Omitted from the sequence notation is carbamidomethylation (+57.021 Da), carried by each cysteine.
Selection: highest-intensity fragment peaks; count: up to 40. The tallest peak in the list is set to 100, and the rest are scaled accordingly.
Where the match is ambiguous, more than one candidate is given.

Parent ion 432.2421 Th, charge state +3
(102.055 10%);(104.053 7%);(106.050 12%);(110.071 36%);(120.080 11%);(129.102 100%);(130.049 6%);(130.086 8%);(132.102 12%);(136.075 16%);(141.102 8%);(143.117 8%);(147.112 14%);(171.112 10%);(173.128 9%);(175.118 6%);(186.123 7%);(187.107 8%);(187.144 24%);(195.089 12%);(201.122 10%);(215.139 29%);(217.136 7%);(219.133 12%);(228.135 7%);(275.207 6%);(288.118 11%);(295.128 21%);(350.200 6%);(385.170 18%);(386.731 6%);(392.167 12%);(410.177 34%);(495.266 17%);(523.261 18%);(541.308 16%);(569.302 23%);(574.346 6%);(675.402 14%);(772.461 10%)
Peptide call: HGGTGIPTADIKK
Chance of being right: 99%
Modified residues: none; Molecular formula: C56H95N17O18; Precursor mass error: +0.3 ppm; Matched intensity: 52%; Backbone bonds with an ion: 6 of 12; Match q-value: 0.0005; Protein's organism: Bacillus subtilis; Precursor neutral mass: 1293.704 Da; Order not shown by the fragments: H1-G2, G3-G5, T8-I11
Labelled peaks:
(102.055 10%) [unknown];(104.053 7%) [unknown];(106.050 12%) [unknown];(110.071 36%) [immonium H];(120.080 11%) [unknown];(129.102 100%) [y1-H2O];(130.049 6%) [unknown];(130.086 8%) [y1-NH3];(132.102 12%) [unknown];(136.075 16%) [unknown];(141.102 8%) [unknown];(143.117 8%) [unknown];(147.112 14%) [y1];(171.112 10%) [unknown];(173.128 9%) [unknown];(175.118 6%) [unknown];(186.123 7%) [unknown];(187.107 8%) [unknown];(187.144 24%) [unknown];(195.089 12%) [b2];(201.122 10%) [unknown];(215.139 29%) [unknown];(217.136 7%) [unknown];(219.133 12%) [unknown];(228.135 7%) [unknown];(275.207 6%) [y2];(288.118 11%) [int. TAD];(295.128 21%) [unknown];(350.200 6%) [unknown];(385.170 18%) [int. PTAD];(386.731 6%) [y7^2];(392.167 12%) [b5-H2O];(410.177 34%) [b5];(495.266 17%) [a6];(523.261 18%) [b6];(541.308 16%) [unknown];(569.302 23%) [unknown];(574.346 6%) [unknown];(675.402 14%) [y6];(772.461 10%) [y7]

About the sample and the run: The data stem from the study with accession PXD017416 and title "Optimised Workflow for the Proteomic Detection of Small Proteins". This one is from Bacillus subtilis subsp. subtilis str. 168. Sample details: strain: 168 trp+; material: cells (intracellular proteins); extract: Lys-C digest; method: Q Exactive, HCD. How were the ions fragmented? By HCD.